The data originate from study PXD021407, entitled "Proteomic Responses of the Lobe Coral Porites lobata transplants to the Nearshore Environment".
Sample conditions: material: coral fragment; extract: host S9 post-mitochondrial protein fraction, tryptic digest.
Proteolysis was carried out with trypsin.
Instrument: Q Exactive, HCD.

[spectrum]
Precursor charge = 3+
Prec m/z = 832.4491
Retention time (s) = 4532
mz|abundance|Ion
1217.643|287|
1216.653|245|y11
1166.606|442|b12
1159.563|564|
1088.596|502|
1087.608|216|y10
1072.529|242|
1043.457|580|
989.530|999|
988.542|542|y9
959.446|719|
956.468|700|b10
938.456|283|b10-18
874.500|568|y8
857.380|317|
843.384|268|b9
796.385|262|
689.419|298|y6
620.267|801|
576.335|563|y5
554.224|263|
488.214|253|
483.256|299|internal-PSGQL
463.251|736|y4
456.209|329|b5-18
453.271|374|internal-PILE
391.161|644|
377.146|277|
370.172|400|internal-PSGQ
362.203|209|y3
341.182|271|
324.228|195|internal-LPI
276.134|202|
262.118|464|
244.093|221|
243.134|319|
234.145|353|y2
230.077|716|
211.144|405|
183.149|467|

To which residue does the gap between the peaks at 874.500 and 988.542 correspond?
Observed difference: 114.042. Matching residue: asparagine (N). Residue mass: 114.043.

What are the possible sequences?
{"ESGLSPSGQLPILEVNGQILTQSK": 0.99}

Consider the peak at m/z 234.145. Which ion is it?
For m/z 234.145, the assignment is y2: the last 2 residues (SK), charge 1+.